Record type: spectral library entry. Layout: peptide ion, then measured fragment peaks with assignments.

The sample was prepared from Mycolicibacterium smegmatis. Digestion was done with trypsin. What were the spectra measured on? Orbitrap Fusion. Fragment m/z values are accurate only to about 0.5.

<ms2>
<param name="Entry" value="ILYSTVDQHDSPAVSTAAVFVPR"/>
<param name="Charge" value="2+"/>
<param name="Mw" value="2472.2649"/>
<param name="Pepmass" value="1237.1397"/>
<mz_values>1417.70 1416.73 1302.84 1301.77 1229.23 1228.52 1215.74 1214.72 1173.65 1172.66 1124.62 1043.23 1042.52 1034.04 999.50 948.61 947.52 919.61 899.29 860.53 793.84 777.64 759.39 688.44 618.34 617.32 583.27 542.26 531.31 518.35 496.19 459.25 371.20 272.19 227.20 201.17 199.19 175.13 136.09 129.12</mz_values>
<intensity_values>199 256 464 575 314 281 774 999 271 354 194 377 245 280 273 240 510 201 343 312 218 370 242 217 215 227 197 288 193 452 267 186 288 687 398 235 201 254 219 342</intensity_values>
<annotation>"y14 isotope" "y14" "y13 isotope" "y13" "" "" "y12 isotope" "y12" "b10 isotope" "b10" "" "" "y20++" "" "y19++" "" "y9" "" "y17++" "y8" "" "y15++" "y7" "y6" "" "y5" "" "" "" "y4" "" "b4-H2O" "y3" "y2" "b2" "" "a2" "y1" "Y immonium" ""</annotation>
</ms2>
Estimated probability: 99%

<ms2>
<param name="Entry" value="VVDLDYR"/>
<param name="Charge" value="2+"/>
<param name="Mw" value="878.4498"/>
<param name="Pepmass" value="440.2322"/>
<mz_values>781.45 780.47 765.54 711.58 681.34 669.44 667.44 666.38 588.74 566.40 554.36 553.29 520.51 470.24 469.62 452.15 444.35 436.14 432.25 398.30 383.81 345.28 339.20 338.20 329.25 321.22 277.90 250.15 240.18 239.10 215.09 213.14 199.19 187.09 185.23 175.14 171.16 158.05 136.15 129.03</mz_values>
<intensity_values>108 140 98 119 310 101 288 690 90 172 110 245 204 442 91 89 110 115 121 132 107 85 142 999 90 251 89 84 85 104 88 189 105 101 747 369 553 113 155 99</intensity_values>
<annotation>"" "y6" "" "" "y5" "" "" "" "" "y4" "" "" "" "" "" "" "" "" "" "" "" "" "" "y2" "" "y2-NH3" "" "" "" "" "" "" "b2" "" "" "y1" "a2" "" "Y immonium" ""</annotation>
</ms2>
Estimated probability: 99%

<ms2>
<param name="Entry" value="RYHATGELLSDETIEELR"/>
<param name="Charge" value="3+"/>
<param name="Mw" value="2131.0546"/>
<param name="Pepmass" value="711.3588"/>
<mz_values>1205.60 1204.65 1092.50 1091.52 1041.60 1013.61 1005.49 1004.52 929.49 928.49 900.48 890.46 889.50 816.39 815.45 787.47 761.49 760.44 686.45 659.40 629.34 622.53 546.33 528.24 521.55 464.87 457.24 455.82 450.88 417.29 408.39 399.35 394.34 343.82 334.78 315.34 288.26 264.91 235.17 175.11</mz_values>
<intensity_values>95 129 279 585 82 65 125 236 135 331 111 78 229 180 615 63 87 270 93 234 81 72 234 107 106 633 110 96 165 118 999 95 215 180 98 80 236 78 68 149</intensity_values>
<annotation>"y10 isotope" "y10" "y9 isotope" "y9" "b9" "a9" "y8 isotope" "y8" "b8 isotope" "b8" "a8" "y7 isotope" "y7" "b7 isotope" "b7" "a7" "y6 isotope" "y6" "b6" "y5" "b5" "b11++" "y4" "b4" "b9++" "b8++" "b3" "" "" "y3" "b7++" "y3-H2O or b7-H2O++" "" "b6++" "" "b5++" "y2" "" "" "y1"</annotation>
</ms2>
Estimated probability: 99%

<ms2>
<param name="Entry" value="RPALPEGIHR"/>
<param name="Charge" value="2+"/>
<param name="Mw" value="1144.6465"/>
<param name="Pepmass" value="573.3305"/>
<mz_values>991.51 990.50 989.60 972.56 971.63 943.61 926.61 920.50 892.49 835.54 834.50 806.53 789.54 754.33 721.43 708.32 664.33 636.32 565.32 564.68 555.92 544.41 543.78 495.39 486.16 482.28 455.43 331.26 295.23 266.15 243.06 237.16 176.05 175.17 169.04 158.04 157.08 155.04 147.13 129.17</mz_values>
<intensity_values>82 308 355 156 218 100 92 79 78 98 130 162 79 73 62 208 151 75 379 999 209 124 276 146 64 222 70 72 133 88 94 66 93 650 98 91 361 83 63 146</intensity_values>
<annotation>"" "" "y9" "" "b9" "" "" "" "y8" "" "b8" "a8" "" "" "b7" "y6" "b6" "a6" "prec-NH3++" "prec-H2O++" "" "" "" "y9++" "" "y4" "" "" "y2-NH3" "" "" "b2-NH3" "" "y1" "" "" "y1-H2O" "" "" "a1"</annotation>
</ms2>
Estimated probability: 99%

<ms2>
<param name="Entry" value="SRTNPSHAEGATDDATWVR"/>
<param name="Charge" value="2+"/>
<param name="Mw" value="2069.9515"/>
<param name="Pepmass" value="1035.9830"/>
<mz_values>1325.64 1324.61 1292.71 1291.65 1104.57 1100.72 1099.80 1092.53 1091.51 1028.60 1027.97 1027.36 1019.08 1014.67 1005.11 969.61 968.58 963.44 949.14 923.46 908.56 907.65 818.47 817.71 806.74 800.57 798.37 797.58 756.09 748.45 747.47 720.54 633.31 632.40 460.26 459.21 274.16 227.14 175.21 159.14</mz_values>
<intensity_values>202 258 136 99 183 112 244 107 208 193 677 696 262 485 201 165 188 118 129 109 199 152 111 120 191 127 144 199 115 243 493 249 278 999 127 140 112 167 625 147</intensity_values>
<annotation>"b13 isotope" "b13" "" "y12" "" "" "" "y10 isotope" "y10" "" "prec-NH3++" "prec-H2O++" "" "" "" "" "" "y8 or b9-NH3" "b18++" "" "" "" "" "" "" "" "" "" "b15++" "y6 isotope" "y6" "b14++" "y5 isotope" "y5" "" "b4" "y2" "b2-NH3" "y1" "W immonium"</annotation>
</ms2>
Estimated probability: 99%